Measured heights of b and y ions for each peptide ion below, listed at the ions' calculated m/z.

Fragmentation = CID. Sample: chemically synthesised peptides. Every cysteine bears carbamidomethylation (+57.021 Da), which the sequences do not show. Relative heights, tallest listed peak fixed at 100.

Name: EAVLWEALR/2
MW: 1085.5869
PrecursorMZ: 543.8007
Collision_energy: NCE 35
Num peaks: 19
175.119 5 y1
201.087 5 b2
288.203 11 y2
300.155 18 b3
337.685 1 y5 2+
359.240 24 y3
394.227 11 y6 2+
413.239 9 b4
443.761 8 y7 2+
479.279 1 y8 2+
488.283 100 y4
599.319 8 b5
674.362 98 y5
728.361 3 b6
787.446 36 y6
799.398 3 b7
886.515 9 y7
912.483 3 b8
957.552 1 y8

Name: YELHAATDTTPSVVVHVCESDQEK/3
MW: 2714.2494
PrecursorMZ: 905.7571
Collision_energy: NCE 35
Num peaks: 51
260.124 1 y4 2+
276.155 1 y2
293.113 2 b2
307.650 1 b5 2+
368.161 1 y6 2+
393.693 1 b7 2+
404.214 6 y3
406.197 1 b3
448.177 1 y7 2+
451.206 2 b8 2+
501.730 2 b9 2+
519.241 3 y4
543.256 19 b4
566.240 17 y9 2+
606.273 11 y5
614.293 29 b5
615.775 15 y10 2+
644.296 1 b12 2+
665.309 5 y11 2+
685.330 29 b6
693.830 2 b13 2+
735.316 5 y6
743.365 7 b14 2+
786.378 10 b7
806.885 39 y14 2+
857.409 12 y15 2+
861.428 21 b16 2+
895.346 23 y7
907.933 3 y16 2+
910.963 1 b17 2+
990.978 3 b18 2+
994.415 35 y8
1002.453 4 b9
1087.008 100 y20 2+
1099.015 2 b20 2+
1103.500 14 b10
1131.474 49 y9
1212.079 3 y22 2+
1230.542 23 y10
1276.600 3 y23 2+
1287.585 1 b12
1329.610 13 y11
1386.654 4 b13
1428.679 2 y12
1485.722 7 b14
1515.711 1 y13
1584.790 9 b15
1612.764 9 y14
1713.811 1 y15
1814.859 1 y16
1980.948 1 b18

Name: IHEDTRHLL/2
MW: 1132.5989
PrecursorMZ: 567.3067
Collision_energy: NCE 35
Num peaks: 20
245.186 3 y2
248.114 1 b4 2+
251.150 22 b2
377.714 1 y6 2+
380.193 5 b3
382.245 3 y3
442.235 4 y7 2+
445.217 17 b7 2+
495.220 12 b4
501.759 100 b8 2+
510.765 69 y8 2+
538.346 6 y4
596.267 1 b5
639.394 12 y5
752.369 4 b6
754.421 10 y6
883.463 33 y7
889.427 4 b7
1002.512 1 b8
1020.522 1 y8

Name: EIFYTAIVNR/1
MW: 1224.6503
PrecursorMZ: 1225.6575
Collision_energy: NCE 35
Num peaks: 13
388.230 3 y3
501.314 5 y4
553.266 6 b4
572.352 9 y5
654.313 1 b5
673.399 11 y6
725.350 34 b6
836.462 9 y7
838.435 17 b7
937.503 8 b8
983.531 14 y8
1051.546 1 b9
1096.615 100 y9

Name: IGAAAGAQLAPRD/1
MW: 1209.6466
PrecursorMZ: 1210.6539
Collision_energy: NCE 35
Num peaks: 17
384.224 1 b5
387.199 3 y3
441.246 10 b6
458.236 6 y4
512.283 8 b7
571.320 6 y5
640.341 20 b8
699.378 2 y6
753.425 18 b9
770.416 8 y7
824.462 23 b10
827.437 11 y8
898.474 12 y9
969.511 10 y10
1040.548 26 y11
1077.616 100 b12
1097.570 7 y12

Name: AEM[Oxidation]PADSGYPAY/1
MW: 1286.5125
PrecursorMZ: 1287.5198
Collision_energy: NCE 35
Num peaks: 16
445.175 2 b4
513.234 1 y4
516.212 2 b5
570.256 1 y5
631.239 4 b6
657.288 2 y6
718.271 3 b7
772.315 2 y7
775.293 4 b8
843.352 1 y8
938.356 100 b9
940.405 26 y9
1035.409 2 b10
1087.440 5 y10
1106.446 20 b11
1216.483 1 y11

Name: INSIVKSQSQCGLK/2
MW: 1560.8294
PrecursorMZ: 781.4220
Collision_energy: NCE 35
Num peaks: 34
228.134 2 b2
260.197 1 y2
315.166 13 b3
317.218 5 y3
428.250 5 b4
454.219 1 y8 2+
477.249 9 y4
479.272 1 b9 2+
518.266 5 y9 2+
527.319 9 b5
543.301 2 b10 2+
567.800 5 y10 2+
605.308 6 y5
623.316 5 b11 2+
624.342 8 y11 2+
651.827 6 b12 2+
655.414 4 b6
667.858 37 y12 2+
692.340 23 y6
708.369 7 b13 2+
724.880 16 y13 2+
742.446 14 b7
820.398 16 y7
870.504 9 b8
907.430 100 y8
957.536 4 b9
1035.525 62 y9
1085.595 4 b10
1134.594 46 y10
1245.626 2 b11
1247.678 4 y11
1302.647 3 b12
1334.710 5 y12
1415.731 7 b13

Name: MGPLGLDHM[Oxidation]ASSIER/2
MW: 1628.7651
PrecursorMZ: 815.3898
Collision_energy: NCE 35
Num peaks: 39
286.122 11 b3
304.162 4 y2
399.206 4 b4
405.195 1 y7 2+
411.202 2 b8 2+
417.246 5 y3
456.228 9 b5
473.724 2 y8 2+
484.720 2 b9 2+
504.278 13 y4
520.239 1 b10 2+
531.238 2 y9 2+
563.755 1 b11 2+
569.312 17 b6
591.310 19 y5
607.271 5 b12 2+
616.290 24 y11 2+
662.347 30 y6
663.813 16 b13 2+
672.832 4 y12 2+
684.339 30 b7
721.359 100 y13 2+
728.334 3 b14 2+
749.870 38 y14 2+
809.382 7 y7
821.397 9 b8
946.441 63 y8
968.433 11 b9
1039.470 10 b10
1061.468 50 y9
1126.502 6 b11
1174.552 20 y10
1213.534 6 b12
1231.574 36 y11
1326.618 6 b13
1344.658 5 y12
1441.710 1 y13
1455.661 11 b14
1498.732 1 y14

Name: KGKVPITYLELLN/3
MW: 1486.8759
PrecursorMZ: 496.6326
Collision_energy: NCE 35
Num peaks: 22
186.124 1 b2
207.147 1 b4 2+
246.145 4 y2
312.216 1 b6 2+
314.219 1 b3
359.229 1 y3
413.287 1 b4
444.271 1 b8 2+
488.271 5 y4
500.813 1 b9 2+
510.340 1 b5
565.334 14 b10 2+
601.356 1 y5
621.876 40 b11 2+
678.419 100 b12 2+
680.398 3 y12 2+
724.472 1 b7
764.419 2 y6
865.467 1 y7
887.535 1 b8
978.551 1 y8
1000.619 1 b9

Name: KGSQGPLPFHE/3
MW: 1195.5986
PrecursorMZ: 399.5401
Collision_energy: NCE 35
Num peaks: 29
137.081 1 b3 2+
143.063 1 y2 2+
148.060 1 y1
186.124 1 b2
201.111 1 b4 2+
229.622 2 b5 2+
265.124 48 y4 2+
273.156 1 b3
278.148 21 b6 2+
285.119 1 y2
321.666 11 y5 2+
334.690 67 b7 2+
370.192 13 y6 2+
383.216 3 b8 2+
401.214 1 b4
432.188 3 y3
456.751 1 b9 2+
458.236 15 b5
462.732 1 y8 2+
506.248 1 y9 2+
525.280 1 b10 2+
529.241 100 y4
534.759 1 y10 2+
555.289 3 b6
642.325 3 y5
668.373 16 b7
739.377 1 y6
796.399 1 y7
912.494 1 b9